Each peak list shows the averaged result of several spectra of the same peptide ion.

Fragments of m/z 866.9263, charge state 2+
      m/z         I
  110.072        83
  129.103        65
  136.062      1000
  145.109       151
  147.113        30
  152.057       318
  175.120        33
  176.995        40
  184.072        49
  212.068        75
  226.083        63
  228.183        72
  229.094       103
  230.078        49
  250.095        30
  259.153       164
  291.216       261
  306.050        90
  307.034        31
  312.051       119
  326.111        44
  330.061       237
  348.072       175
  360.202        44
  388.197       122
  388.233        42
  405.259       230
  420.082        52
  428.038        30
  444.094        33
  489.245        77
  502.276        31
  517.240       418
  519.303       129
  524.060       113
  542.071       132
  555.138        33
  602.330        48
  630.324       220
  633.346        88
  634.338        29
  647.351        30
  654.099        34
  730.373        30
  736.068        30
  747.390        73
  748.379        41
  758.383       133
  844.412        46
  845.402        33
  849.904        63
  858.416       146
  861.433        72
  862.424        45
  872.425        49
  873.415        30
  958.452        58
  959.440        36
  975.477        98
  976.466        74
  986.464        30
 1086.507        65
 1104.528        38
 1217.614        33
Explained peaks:
whole tag	145.109
NN internal	229.094
b1	259.153
y1	291.216
a2	360.202
b2	388.197
y2-NH3	388.233
y2	405.259
a3	489.245
y3-NH3	502.276
b3	517.240
y3	519.303
a4	602.330
b4	630.324
y4	633.346
y5	747.390
b5	758.383
y6-NH3	844.412
y6-NH3 M+1	845.402
parent-NH3^2	858.416
y6	861.433
y6 M+1	862.424
b6	872.425
b6 M+1	873.415
y7-NH3	958.452
y7-NH3 M+1	959.440
y7	975.477
y7 M+1	976.466
b7	986.464
y8-NH3	1086.507
Likeliest peptide: [iTRAQ4plex]-NEELQNNNNNNK[iTRAQ4plex]
Probability correct: 0.99
Mods: an iTRAQ 4-plex tag on the N-terminus and an iTRAQ 4-plex tag on K12
Theoretical neutral mass: 1731.8380 Da
Bonds covered: 11 of 11
Source protein: Proline--tRNA ligase (proRS, Q8I5R7)
Order not shown by the fragments: none

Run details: Sample: Plasmodium falciparum. Fragmentation was carried out by HCD.